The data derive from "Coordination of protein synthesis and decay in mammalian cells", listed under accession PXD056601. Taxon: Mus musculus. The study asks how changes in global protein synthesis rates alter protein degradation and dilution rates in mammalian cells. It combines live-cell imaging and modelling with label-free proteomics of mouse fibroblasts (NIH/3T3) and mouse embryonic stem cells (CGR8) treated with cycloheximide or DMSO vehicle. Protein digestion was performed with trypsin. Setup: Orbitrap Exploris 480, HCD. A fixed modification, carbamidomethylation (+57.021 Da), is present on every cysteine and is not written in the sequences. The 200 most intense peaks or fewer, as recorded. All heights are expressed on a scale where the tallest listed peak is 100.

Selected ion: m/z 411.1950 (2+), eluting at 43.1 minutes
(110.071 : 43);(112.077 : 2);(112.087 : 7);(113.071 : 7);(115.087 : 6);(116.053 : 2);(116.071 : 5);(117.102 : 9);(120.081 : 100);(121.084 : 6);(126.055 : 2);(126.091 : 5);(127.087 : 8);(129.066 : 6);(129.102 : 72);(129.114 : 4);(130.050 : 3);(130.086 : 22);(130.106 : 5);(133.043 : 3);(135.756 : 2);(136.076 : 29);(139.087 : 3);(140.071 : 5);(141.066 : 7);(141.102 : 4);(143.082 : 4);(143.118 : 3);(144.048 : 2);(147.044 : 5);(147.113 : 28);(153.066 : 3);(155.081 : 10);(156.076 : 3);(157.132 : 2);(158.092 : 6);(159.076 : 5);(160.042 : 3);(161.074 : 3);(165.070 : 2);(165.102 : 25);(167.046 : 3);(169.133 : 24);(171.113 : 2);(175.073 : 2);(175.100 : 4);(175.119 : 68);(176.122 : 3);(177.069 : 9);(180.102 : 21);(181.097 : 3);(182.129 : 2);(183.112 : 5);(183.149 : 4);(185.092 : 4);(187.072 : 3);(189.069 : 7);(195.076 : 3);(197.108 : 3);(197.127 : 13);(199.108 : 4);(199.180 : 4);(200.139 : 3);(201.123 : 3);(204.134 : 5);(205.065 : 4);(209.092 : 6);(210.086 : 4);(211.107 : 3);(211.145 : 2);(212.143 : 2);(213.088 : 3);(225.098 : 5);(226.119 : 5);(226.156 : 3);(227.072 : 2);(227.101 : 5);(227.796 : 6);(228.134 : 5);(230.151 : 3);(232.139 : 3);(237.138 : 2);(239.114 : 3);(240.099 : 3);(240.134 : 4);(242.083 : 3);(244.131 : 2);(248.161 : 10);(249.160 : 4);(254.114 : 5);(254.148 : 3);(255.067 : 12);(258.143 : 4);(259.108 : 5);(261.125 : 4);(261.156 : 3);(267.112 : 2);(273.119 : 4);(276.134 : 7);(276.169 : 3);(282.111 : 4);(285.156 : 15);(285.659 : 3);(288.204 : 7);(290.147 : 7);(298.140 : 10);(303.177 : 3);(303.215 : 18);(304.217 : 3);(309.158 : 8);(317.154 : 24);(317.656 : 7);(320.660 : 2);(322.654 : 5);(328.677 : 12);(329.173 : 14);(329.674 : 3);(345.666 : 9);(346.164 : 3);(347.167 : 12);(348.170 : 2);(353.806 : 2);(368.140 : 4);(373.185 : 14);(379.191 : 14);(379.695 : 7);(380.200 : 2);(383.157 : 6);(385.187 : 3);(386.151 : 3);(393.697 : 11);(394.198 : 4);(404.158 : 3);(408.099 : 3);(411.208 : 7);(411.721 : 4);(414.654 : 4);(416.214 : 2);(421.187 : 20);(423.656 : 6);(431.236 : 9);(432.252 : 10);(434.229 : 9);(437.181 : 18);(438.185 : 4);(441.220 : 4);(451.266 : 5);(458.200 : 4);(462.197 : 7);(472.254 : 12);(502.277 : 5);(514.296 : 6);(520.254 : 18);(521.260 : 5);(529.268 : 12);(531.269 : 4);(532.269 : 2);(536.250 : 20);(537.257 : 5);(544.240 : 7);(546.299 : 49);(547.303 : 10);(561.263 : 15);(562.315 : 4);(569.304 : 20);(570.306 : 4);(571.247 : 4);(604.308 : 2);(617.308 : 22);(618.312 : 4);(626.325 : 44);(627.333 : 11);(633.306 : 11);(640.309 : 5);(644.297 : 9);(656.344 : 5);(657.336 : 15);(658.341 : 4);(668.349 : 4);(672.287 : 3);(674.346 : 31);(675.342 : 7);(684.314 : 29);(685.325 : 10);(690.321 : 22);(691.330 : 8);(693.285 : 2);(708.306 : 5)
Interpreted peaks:
- immonium R-NH3, 112.087
- immonium R, 129.114
- y1-NH3, 158.092
- y1, 175.119
- y1 isotope, 176.122
- b2-CH4SO, 197.127
- b2, 261.125
- y2-NH3, 273.119
- y2, 290.147
- y3, 347.167
- y3 isotope, 348.170
- y4, 462.197
- y5-NH3, 544.240
- y5, 561.263
- y6-CH4SO, 644.297
- y6, 708.306
Plausible peptides:
* LM[Oxidation]VDGDR (prob. 0.90)
Mods: oxidation on M2 | Elemental formula: C32H56N10O13S | Monoisotopic mass: 820.3749 Da | Mass error: +0.7 ppm | Intensity explained: 11% | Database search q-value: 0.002 | Measured neutral mass: 820.375 Da | Stretches of unproven order: none